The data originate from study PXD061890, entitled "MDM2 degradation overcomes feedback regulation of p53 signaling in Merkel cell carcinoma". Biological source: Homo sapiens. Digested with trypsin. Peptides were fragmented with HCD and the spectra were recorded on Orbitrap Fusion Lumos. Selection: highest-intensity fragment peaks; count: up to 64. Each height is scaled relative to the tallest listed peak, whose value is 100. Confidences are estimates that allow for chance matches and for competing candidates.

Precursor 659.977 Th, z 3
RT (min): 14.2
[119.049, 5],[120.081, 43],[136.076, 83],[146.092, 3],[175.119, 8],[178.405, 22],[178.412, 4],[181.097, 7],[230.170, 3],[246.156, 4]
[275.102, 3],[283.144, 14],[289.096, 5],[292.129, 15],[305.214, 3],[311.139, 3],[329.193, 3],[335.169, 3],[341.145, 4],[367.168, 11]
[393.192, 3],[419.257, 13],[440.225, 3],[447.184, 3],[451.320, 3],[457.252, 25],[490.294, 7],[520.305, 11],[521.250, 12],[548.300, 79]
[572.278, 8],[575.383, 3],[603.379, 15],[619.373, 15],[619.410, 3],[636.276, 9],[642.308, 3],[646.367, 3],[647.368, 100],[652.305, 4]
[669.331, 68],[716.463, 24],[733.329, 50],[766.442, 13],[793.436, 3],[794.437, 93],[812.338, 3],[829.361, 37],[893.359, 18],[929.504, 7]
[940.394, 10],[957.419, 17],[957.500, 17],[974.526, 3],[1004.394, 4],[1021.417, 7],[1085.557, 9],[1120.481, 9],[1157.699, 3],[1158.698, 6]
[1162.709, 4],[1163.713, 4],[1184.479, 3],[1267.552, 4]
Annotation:
y1 +R	175.119
y2 +A	246.156
y3 +M[+15.9949]	393.192
y4 +Q	521.250
y5 +D	636.276
y6 +P	733.329
y6++	367.168
y7 +C[+57.0215]	893.359
y7++	447.184
y8 +Q	1021.417
y9 +Y	1184.479
b1 +[+304.2071]-N	419.257
b2 +E	548.300
b3 +V	647.368
b4 +F	794.437
b5 +Y	957.500
b6 +Q	1085.557
y3-CH4SO	329.193
y4-CH4SO	457.252
y5-CH4SO	572.278
y6-CH4SO	669.331
y6-CH4SO++	335.169
y7-CH4SO	829.361
y8-CH4SO	957.419
y8-NH3	1004.394
y9-CH4SO	1120.481
y10-CH4SO	1267.552
a2	520.305
a3	619.373
a4	766.442
a5	929.504
internal FY-CO	283.144
internal QC[+57.0215]	289.096
internal YQ	292.129
internal FY	311.139
internal PDQ	341.145
imm(F)	120.081
imm(Y)	136.076
cleaved tag	305.214
Match: [+304.2071]-NEVFYQC[+57.0215]PDQM[+15.9949]AR
P(correct): 99%
PTMs: a TMTpro tag on the N-terminus, carbamidomethylation on C7 and oxidation on M11
Elemental formula: C78[13C]7H129N21[15N]2O27S2
Calculated mass: 1976.9045 Da
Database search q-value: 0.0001
From protein: F-box only protein 3 (FBXO3, Q9UK99)
Organism: Homo sapiens
Precursor neutral mass: 1976.909 Da
Likely also present: [+304.2071]-GGALPPAK[+304.2071] (2+), giving y1 451.320, b3 490.294, b4 603.379, y3 619.410, y4 716.463